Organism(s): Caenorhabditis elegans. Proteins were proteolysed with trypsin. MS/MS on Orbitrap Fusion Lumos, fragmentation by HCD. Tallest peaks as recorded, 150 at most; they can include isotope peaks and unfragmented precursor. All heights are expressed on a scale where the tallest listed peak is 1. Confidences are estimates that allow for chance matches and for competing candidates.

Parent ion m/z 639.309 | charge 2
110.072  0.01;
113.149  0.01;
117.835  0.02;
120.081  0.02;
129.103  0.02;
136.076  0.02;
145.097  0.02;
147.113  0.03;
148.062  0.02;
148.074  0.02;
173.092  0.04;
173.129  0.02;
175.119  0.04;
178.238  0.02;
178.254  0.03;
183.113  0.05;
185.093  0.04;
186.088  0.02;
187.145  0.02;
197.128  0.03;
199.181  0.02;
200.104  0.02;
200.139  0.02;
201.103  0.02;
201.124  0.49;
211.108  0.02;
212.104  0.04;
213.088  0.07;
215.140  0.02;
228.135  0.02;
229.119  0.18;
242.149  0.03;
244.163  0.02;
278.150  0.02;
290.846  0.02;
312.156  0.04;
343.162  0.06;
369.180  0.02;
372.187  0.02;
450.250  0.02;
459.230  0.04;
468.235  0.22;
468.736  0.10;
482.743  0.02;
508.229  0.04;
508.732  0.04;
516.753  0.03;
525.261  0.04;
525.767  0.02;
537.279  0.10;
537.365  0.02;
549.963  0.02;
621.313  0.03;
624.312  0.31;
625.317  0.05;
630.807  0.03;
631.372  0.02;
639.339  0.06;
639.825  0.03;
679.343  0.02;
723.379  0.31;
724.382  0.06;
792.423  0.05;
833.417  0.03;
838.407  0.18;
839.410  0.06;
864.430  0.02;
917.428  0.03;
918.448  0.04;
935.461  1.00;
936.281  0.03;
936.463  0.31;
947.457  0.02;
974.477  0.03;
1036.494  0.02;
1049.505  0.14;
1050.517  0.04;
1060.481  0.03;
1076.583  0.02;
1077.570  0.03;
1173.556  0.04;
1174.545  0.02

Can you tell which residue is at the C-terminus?
The residue is arginine (R).

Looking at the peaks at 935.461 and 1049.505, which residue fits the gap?
Gap of 114.044 observed, consistent with residue mass 114.043 for asparagine (N).

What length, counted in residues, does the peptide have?
A total of 11 residues.

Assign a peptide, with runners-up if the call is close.
DLNPDVSSFQR
Confidence: confident, 99%

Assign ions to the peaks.
y1 175.12
y3 450.25
y4 537.28
y5 624.31
y6 723.38
y7 838.41
y8 935.46
y8^2+ 468.24
y9 1049.51
y9^2+ 525.26
b2 229.12
b3 343.16
y8-H2O^2+ 459.23
b2-H2O 211.11
a2 201.12
int. PD-CO 185.09
int. LN-CO 200.14
int. NP 212.10
int. PD 213.09
int. LN 228.14
int. PDV 312.16
imm. F 120.08
y8^2+ iso1 468.74
y9^2+ iso1 525.77
y5 iso1 625.32
y6 iso1 724.38
y7 iso1 839.41
y8 iso1 936.46

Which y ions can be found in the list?
y1, y3, y4, y5, y6, y7, y8 and y9.